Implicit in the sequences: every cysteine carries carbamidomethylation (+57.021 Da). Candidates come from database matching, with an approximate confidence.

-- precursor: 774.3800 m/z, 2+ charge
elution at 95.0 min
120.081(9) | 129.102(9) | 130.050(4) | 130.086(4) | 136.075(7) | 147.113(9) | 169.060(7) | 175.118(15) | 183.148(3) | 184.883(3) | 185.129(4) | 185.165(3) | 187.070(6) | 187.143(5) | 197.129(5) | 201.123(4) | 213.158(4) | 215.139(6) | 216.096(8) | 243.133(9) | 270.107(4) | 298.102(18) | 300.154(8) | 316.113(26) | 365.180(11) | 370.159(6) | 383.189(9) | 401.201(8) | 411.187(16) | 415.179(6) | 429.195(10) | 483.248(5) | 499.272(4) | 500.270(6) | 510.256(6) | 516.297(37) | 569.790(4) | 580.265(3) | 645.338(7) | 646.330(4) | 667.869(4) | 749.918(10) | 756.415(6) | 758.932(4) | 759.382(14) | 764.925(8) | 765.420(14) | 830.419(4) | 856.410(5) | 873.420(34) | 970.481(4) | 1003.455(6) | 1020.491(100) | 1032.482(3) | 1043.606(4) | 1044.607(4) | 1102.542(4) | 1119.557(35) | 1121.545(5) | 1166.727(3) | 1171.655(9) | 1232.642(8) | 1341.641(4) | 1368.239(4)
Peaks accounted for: 175.118: y1, 516.297: y4, 645.338: y5, 759.382: y6, 873.420: y7, 1020.491: y8, 1119.557: y9, 1232.642: y10, 187.070: b2, 316.113: b3, 429.195: b4, 499.272: y4-17, 1003.455: y8-17, 1102.542: y9-17, 169.060: b2-18, 298.102: b3-18, 411.187: b4-18, 510.256: b5-18, 401.201: a4, 185.165: LV-28 internal, 213.158: LV internal, 215.139: EL-28 internal, 243.133: EL internal, 300.154: GEL internal, 120.081: F immonium
Leading candidate: EGELVFNNEPIMR
Posterior probability: 99%
Also possible: none close
Modified residues: none | Molecular formula: C67H106N18O22S | Species: Bacillus atrophaeus | Stretches of unproven order: E1-G2, P10-M12

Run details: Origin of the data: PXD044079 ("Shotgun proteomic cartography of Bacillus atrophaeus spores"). The sample material stems from Bacillus atrophaeus ATCC 9372. Sample details: strain: ATCC 9372; material: spores; extract: SDS-PAGE single band, trypsin digest. Digest: trypsin. Instrument: Q Exactive HF.